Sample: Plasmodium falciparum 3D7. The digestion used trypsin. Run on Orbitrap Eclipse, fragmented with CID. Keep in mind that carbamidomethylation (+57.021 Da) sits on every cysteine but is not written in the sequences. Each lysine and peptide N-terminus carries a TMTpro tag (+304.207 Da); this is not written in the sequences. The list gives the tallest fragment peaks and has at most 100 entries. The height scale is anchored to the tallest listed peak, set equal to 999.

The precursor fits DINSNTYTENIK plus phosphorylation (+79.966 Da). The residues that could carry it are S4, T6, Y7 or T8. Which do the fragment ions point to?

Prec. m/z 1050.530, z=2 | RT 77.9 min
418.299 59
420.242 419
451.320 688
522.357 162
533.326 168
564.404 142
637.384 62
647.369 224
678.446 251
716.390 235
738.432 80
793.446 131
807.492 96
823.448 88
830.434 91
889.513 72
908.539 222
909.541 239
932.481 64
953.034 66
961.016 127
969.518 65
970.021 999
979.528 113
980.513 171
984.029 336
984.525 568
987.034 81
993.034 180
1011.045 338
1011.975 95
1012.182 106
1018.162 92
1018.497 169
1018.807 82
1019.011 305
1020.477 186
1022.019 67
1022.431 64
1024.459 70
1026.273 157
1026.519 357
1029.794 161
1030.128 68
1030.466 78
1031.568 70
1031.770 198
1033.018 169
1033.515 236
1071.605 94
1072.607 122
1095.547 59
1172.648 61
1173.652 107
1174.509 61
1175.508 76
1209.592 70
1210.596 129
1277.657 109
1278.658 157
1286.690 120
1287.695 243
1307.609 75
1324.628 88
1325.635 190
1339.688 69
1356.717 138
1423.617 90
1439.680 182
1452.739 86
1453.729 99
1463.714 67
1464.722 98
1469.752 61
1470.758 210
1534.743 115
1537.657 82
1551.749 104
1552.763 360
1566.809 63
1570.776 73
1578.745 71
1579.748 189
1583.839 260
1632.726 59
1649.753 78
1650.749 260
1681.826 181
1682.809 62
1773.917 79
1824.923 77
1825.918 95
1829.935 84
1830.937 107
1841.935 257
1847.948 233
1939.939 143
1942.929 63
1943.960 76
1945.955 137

Agreement with y(7) at 1172.648 and y(8) at 1286.690 is found for S4 but not for T6. It is S4, and not Y7, that fits y(6) at 1071.605, y(7) at 1172.648 and y(8) at 1286.690. The ion evidence from y(5) at 908.539, y(6) at 1071.605 and y(8) at 1286.690 matches a modified S4 and not a modification on T8. Localized to S4: DINS[Phospho]NTYTENIK.

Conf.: firm, 99%
Interpreted peaks:
* 451.320 = y(1)
* 420.242 = b(1)
* 678.446 = y(3)
* 909.541 = y(5) 13C
* 716.390 = b(4)-H3PO4
* 647.369 = b(3)
* 908.539 = y(5)
* 533.326 = b(2)
* 564.404 = y(2)
* 1072.607 = y(6) 13C
* 1286.690 = y(8)
* 807.492 = y(4)
* 1071.605 = y(6)
* 830.434 = b(5)-H3PO4
* 1324.628 = b(9)-H3PO4
* 1649.753 = b(11)
* 1175.508 = b(7)-H2O 13C
* 1469.752 = y(10)-H3PO4
* 1172.648 = y(7)
* 1174.509 = b(7)-H2O
* 1632.726 = b(11)-NH3